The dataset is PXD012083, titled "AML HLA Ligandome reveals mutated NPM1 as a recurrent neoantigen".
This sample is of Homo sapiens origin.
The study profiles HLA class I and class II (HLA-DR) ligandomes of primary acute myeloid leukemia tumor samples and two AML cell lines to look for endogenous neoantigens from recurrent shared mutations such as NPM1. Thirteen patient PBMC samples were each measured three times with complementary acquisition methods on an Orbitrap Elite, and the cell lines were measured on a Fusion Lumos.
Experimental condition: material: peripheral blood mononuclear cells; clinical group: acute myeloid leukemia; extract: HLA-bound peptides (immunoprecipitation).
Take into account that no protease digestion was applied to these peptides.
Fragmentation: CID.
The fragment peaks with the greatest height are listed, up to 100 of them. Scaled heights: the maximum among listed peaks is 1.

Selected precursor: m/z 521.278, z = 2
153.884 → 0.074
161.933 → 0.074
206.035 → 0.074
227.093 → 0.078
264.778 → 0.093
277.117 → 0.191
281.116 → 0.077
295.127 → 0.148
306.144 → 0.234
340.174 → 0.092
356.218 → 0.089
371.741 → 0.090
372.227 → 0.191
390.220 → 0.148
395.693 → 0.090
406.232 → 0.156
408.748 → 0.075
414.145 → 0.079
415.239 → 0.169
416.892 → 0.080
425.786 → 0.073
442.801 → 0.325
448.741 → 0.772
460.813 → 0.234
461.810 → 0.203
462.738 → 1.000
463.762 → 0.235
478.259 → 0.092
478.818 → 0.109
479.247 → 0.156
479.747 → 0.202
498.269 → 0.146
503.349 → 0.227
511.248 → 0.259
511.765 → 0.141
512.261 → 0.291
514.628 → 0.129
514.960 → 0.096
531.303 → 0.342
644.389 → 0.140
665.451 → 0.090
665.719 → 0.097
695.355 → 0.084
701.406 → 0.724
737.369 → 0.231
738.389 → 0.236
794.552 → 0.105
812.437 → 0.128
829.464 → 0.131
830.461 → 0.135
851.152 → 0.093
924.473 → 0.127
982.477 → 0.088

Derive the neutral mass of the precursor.
1040.541 Da, calculated as (m/z − 1.00728) × 2.

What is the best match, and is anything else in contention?
DPQGIRAWV
Conf.: 0.99
Lower-ranked matches: none in contention

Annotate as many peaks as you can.
415.239 y7++ | 462.738 b8++ | 463.762 y8++ | 511.248 b5 | 531.303 y4 | 644.389 y5 | 701.406 y6 | 738.389 b7 | 812.437 y7-NH3 | 829.464 y7 | 830.461 y7 isotope | 924.473 b8

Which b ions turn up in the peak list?
b5, b7 and b8.

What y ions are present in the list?
y4, y5, y6, y7 and y8.